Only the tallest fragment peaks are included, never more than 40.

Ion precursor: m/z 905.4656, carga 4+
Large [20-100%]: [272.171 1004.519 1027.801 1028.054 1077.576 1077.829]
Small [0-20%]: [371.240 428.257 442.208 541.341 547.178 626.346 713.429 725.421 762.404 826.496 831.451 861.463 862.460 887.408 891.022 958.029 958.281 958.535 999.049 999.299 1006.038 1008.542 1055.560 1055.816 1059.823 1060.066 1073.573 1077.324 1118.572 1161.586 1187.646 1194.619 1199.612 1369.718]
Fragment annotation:
626.346: b6
713.429: y6
725.421: b7
826.496: y7
1004.519: y19(2+)
1161.586: y23(2+)
1199.612: y10
1369.718: y12
Ranking:
* IQDVGLVPMGGVMSGAVPAAAAQEAVEEDIPIAKER	0.60
Precursor neutral mass: 3617.833 Da

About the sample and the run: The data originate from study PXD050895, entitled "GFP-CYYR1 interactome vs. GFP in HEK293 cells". The sample was prepared from Homo sapiens. Enzyme: trypsin. For these measurements the instrument was Q Exactive HF-X and fragmentation was done by HCD.